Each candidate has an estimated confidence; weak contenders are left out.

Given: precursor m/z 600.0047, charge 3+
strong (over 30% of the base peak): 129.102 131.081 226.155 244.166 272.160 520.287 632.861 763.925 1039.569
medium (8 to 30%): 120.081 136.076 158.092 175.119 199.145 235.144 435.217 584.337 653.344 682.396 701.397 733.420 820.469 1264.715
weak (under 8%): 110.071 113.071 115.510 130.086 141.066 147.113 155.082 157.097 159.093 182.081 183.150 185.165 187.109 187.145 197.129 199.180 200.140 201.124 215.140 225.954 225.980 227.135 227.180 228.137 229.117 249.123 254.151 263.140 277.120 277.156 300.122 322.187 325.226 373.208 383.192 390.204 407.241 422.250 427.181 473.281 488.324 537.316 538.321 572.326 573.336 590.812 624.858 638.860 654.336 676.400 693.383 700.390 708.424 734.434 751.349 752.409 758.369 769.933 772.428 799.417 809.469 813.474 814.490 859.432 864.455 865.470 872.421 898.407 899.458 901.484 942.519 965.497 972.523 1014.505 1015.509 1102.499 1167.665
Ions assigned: 244.166: a2; 1039.569: y8; 632.861: y10++; 226.155: PK internal; 520.287: y8++; 272.160: b2; 131.081: a1; 763.925: y12++; 1264.715: y10; 136.076: immonium Y; 682.396: y11++; 235.144: YV-CO internal; 120.081: immonium F; 158.092: y1-NH3; 584.337: y9++; 175.119: y1; 820.469: y13++; 572.326: y4; 263.140: YV internal; 254.151: b2-H2O; 110.071: immonium H; 700.390: y5; 813.474: y6; 322.187: y2; 1167.665: y9; 277.156: LY internal; 942.519: y7; 325.226: VPK internal; 197.129: VP internal; 407.241: y6++
Candidates:
1. [Carbamidomethyl]-TLYVPKPEIQHLFR	probable, 85%
2. other	outside chance, 15%
PTMs: carbamidomethylation on the N-terminus
Monoisotopic mass: 1796.9937 Da
Precursor error: -0.8 ppm
Intensity explained: 67%
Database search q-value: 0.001
Stretches of unproven order: H11-L12

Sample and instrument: Sample: Scophthalmus maximus. Sample details: material: liver lipid droplets; time: 48 hours post-injection; treatment: PBS injection (control). Digestion was done with trypsin. Mass spectrometer: Q Exactive HF. Fragmentation method: HCD.